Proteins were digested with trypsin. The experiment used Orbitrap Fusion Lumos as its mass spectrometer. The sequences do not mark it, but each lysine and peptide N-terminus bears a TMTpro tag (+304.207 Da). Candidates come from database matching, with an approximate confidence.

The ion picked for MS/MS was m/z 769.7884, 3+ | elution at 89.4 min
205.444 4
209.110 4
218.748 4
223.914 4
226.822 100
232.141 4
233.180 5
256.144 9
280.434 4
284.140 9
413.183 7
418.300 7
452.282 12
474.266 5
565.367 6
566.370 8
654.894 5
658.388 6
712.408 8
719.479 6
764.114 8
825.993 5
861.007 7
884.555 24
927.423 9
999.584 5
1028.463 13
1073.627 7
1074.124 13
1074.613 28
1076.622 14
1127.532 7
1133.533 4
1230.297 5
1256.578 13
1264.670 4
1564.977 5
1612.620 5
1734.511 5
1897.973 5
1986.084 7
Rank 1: LKGNTGEN(+0.98)LLALLEGR (confidence 90%)
Elemental formula: C89[13C]14H177N23[15N]4O31; Error: -0.9 ppm; Intensity explained: 19%; Cleavages seen: 7 of 15; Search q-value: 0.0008; Order taken from the database: K2-E7, L13-E14, G15-R16
Fragment assignments: 232.141: y(2), 418.300: b(1), 474.266: y(4), 654.894: b(7) 2+, 658.388: y(6), 712.408: b(8) 2+, 764.114: prec-NH3 3+, 861.007: b(11) 2+, 884.555: y(8), 999.584: y(9)